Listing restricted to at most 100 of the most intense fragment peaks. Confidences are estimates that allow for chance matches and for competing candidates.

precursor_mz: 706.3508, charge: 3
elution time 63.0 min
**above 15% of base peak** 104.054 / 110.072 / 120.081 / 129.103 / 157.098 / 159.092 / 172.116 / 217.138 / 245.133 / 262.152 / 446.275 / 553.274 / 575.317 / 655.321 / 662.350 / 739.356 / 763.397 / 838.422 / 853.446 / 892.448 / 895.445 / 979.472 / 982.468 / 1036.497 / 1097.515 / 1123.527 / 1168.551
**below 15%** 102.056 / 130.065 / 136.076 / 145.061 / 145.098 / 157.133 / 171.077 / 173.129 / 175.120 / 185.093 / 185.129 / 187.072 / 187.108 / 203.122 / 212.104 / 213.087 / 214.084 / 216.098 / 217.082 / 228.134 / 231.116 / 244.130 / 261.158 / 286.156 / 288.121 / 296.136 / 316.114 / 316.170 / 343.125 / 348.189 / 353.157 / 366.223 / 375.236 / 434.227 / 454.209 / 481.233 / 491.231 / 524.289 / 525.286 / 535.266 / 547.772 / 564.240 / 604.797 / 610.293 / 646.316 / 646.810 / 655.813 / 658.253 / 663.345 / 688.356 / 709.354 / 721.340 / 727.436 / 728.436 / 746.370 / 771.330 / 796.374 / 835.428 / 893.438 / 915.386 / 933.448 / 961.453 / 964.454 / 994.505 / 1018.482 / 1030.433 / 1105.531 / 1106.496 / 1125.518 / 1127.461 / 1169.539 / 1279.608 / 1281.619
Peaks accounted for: 175.120 y1 +R, 262.152 y2 +S, 375.236 y3 +L, 446.275 y4 +A, 575.317 y5 +E, 662.350 y6 +S, 763.397 y7 +T, 892.448 y8 +E, 979.472 y9 +S, 1036.497 y10 +G, 1123.527 y11 +S, 1279.608 y13 +GV, 296.136 b3 +GTH, 454.209 b5 +TG, 553.274 b6 +V, 739.356 b7 +W, 838.422 b8 +V, 895.445 b9 +G, 746.370 y7-NH3, 961.453 y9-H2O, 481.233 y9-H2O²⁺, 1018.482 y10-H2O, 1106.496 y11-NH3, 535.266 b6-H2O, 721.340 b7-H2O, 129.103 int(GV-CO), 145.061 int(SG), 157.098 int(GV), 157.133 int(AL-CO), 185.129 int(AL), 187.108 int(VS), 217.082 int(SE), 244.130 int(GVS), 286.156 int(VW), 288.121 int(SEA), 102.056 Imm-E, 110.072 Imm-H, 159.092 Imm-W
Match: GTHTGVWVGVSGSETSEALSR
Confidence: 99%
Alternatives: none in contention
Modifications: none; Monoisotopic mass: 2116.0185 Da; Precursor error: +5.7 ppm; Matched intensity: 47%; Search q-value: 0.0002; Taxon: Homo sapiens; Precursor neutral mass: 2116.031 Da; Order taken from the database: G1-H3, T4-G5

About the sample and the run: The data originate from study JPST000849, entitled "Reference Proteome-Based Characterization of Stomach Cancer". The sample comes from Homo sapiens. The sample: strain: SNU-16; material: cells; health: stomach cancer; fraction: fraction 6. Proteins were proteolysed with trypsin. Tandem mass spectra were obtained on Q Exactive by means of HCD fragmentation.